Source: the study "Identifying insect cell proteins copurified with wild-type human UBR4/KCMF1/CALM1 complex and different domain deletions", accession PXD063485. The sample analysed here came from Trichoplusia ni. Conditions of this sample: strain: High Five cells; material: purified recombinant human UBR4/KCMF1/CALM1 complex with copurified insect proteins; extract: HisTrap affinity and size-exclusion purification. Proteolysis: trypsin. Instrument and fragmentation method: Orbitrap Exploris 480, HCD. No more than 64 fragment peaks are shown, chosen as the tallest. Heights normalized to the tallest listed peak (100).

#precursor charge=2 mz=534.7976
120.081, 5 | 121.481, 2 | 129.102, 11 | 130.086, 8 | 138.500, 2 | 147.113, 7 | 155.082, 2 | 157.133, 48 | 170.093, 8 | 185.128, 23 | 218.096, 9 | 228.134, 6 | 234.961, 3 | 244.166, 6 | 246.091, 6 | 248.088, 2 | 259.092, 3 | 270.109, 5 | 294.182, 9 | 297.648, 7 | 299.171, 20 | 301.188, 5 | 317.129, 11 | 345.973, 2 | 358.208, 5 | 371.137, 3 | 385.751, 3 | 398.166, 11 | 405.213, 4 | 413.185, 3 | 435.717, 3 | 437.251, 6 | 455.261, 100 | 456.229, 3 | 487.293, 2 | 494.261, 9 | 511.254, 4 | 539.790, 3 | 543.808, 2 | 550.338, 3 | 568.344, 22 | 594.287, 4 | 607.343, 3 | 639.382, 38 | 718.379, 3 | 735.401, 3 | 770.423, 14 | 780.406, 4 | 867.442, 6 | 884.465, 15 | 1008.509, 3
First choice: ALNMAIPGGPK
Assignment confidence: secure, 99%
Modified residues: none; Calculated mass: 1067.5798 Da; Precursor error: +0.8 ppm; Share of listed intensity explained: 75%; Backbone bonds with an ion: 9 of 10; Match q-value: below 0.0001; Protein's organism: Trichoplusia ni; Measured neutral mass: 1067.581 Da
Marked peaks: 455.26 -> y5 | 157.13 -> a2 | 639.38 -> y7 | 185.13 -> b2 | 568.34 -> y6 | 299.17 -> b3 | 884.47 -> y9 | 770.42 -> y8 | 129.10 -> y1-H2O | 317.13 -> NMA internal | 218.10 -> NM-CO internal | 130.09 -> y1-NH3 | 147.11 -> y1 | 228.13 -> y5^2+ | 246.09 -> NM internal | 867.44 -> y9-NH3 | 244.17 -> y2 | 358.21 -> y4 | 301.19 -> y3 | 413.19 -> b4-NH3 | 155.08 -> PG internal